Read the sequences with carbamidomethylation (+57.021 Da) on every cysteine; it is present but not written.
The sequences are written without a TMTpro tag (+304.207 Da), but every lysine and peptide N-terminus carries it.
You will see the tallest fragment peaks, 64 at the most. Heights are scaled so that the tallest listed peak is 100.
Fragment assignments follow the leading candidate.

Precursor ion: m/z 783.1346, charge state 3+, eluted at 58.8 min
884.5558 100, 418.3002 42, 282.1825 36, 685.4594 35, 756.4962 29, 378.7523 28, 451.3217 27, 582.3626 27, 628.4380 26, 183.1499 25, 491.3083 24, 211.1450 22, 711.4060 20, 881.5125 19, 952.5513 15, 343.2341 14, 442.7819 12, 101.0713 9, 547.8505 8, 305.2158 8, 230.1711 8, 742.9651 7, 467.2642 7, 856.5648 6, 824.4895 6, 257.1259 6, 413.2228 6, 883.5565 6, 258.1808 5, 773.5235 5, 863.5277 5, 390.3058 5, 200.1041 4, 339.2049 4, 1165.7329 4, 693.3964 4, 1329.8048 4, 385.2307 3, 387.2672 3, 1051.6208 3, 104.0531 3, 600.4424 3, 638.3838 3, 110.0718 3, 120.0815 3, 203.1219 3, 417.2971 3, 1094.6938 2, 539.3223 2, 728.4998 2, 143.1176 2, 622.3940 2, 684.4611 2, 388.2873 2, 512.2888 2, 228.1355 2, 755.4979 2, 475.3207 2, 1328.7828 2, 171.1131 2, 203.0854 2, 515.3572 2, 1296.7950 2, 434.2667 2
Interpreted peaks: imm(Q) at 101.0713; imm(M) at 104.0531; int. IG-CO at 143.1176; int. IG at 171.1131; int. PI-CO at 183.1499; int. AQ at 200.1041; int. AM at 203.0854; int. PI at 211.1450; int. VAG at 228.1355; int. GAQ at 257.1259; int. PLA at 282.1825; cleaved tag at 305.2158; int. QPL at 339.2049; a1 at 390.3058; int. PLAM at 413.2228; b1 at 418.3002; y1 at 451.3217; int. PIGAQ at 467.2642; int. PLAMV at 512.2888; b2 at 515.3572; y2 at 582.3626; a3 at 600.4424; b3 at 628.4380; b4 at 685.4594; y3-H2O at 693.3964; y3 at 711.4060; a5 at 728.4998; b5 at 756.4962; y4 at 824.4895; a6 at 856.5648; y5 at 881.5125; b6 at 884.5558; y6 at 952.5513; y7 at 1051.6208; b8 at 1094.6938; b9 at 1165.7329
What it could be: {"LPIGAQPLAMVAGLEMK": "confident, 99%"}
Modifications: only the fixed ones | Formula: C94[13C]14H185N21[15N]4O27S2 | Calculated monoisotopic mass: 2346.3664 Da | Precursor error: +6.6 ppm | Matched intensity: 76% | Backbone bonds with an ion: 15 of 16 | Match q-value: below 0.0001 | Species: Mus musculus | Order not fixed by the main ion series: P7-L8

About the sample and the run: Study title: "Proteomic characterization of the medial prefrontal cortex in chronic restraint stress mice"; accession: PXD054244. Source species: Mus musculus. Protease for the digest: trypsin. The measurements were made on Orbitrap Fusion Lumos.